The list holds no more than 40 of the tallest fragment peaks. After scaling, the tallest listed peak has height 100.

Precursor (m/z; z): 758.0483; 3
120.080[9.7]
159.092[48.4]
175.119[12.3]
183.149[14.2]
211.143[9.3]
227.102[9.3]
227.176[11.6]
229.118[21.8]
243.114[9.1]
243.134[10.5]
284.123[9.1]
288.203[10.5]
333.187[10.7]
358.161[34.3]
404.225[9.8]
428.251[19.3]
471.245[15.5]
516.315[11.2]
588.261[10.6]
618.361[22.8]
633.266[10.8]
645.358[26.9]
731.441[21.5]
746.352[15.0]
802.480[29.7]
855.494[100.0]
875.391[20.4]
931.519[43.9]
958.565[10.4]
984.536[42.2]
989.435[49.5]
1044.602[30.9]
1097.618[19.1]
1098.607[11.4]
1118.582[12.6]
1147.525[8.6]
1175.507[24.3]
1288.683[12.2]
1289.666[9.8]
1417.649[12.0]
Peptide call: RSMEELENWLEPIEVELR [99%]
Mods: none
Chemical formula: C99H158N26O33S
Monoisotopic mass: 2271.1205 Da
Error: +1.1 ppm
Explained intensity: 68%
Backbone bonds with an ion: 11 of 17
Neutral mass: 2271.123 Da
Order not shown by the fragments: R1-E5, P12-I13, V15-E16
Peaks accounted for: immonium W = 159.092; y1 = 175.119; internal PI-CO = 183.149; internal PI = 211.143; internal EP = 227.102; internal EV = 229.118; internal EL = 243.134; y2 = 288.203; internal EVE = 358.161; y7++ = 428.251; internal IEVE = 471.245; y4 = 516.315; b9++ = 588.261; b5 = 633.266; y5 = 645.358; b6 = 746.352; y7 = 855.494; b7 = 875.391; y8 = 984.536; b8 = 989.435; y9 = 1097.618; a9 = 1147.525; b9 = 1175.507; b11 = 1417.649

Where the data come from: Sample conditions: run type: standard. Fragmentation | HCD. These are synthetic peptides, not a digest.